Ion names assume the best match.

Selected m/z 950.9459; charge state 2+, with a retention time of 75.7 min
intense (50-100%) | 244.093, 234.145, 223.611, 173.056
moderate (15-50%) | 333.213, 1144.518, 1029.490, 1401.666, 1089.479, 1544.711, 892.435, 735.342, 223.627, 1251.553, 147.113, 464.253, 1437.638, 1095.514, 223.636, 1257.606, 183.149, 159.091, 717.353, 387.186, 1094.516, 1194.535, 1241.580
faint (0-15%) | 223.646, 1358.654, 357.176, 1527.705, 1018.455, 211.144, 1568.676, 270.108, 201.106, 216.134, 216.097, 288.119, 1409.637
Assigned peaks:
y1+ +K	147.113
y2+ +S	234.145
y3+ +V	333.213
y4+ +M	464.253
y8+	892.435
y9+ +H	1029.490
y10+ +D	1144.518
y11+ +L	1257.606
y12+ +T	1358.654
y14+ +DA	1544.711
b2+ +DG	173.056
b3+ +A	244.093
b4+ +I	357.176
b12+	1194.535
b13+ +G	1251.553
b14+ +W	1437.638
b15+ +M	1568.676
y2-H2O+	216.134
a3+	216.097
a14+	1409.637
internal-DAT-H2O	270.108
internal-DAT	288.119
Imm-W	159.091
Peptide: DGAIDATLDHANGWMVSK (confidence 99%)
Modifications: none
Theoretical neutral mass: 1899.8785 Da
Matched intensity: 64%
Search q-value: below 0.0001
Taxon: Cajanus cajan
Observed mass: 1899.877 Da

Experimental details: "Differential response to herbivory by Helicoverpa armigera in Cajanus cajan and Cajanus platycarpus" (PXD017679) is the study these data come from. Material from Cajanus cajan was analysed. Sample conditions: material: leaf. The peptides result from digestion with trypsin. Which instrument? Q Exactive HF.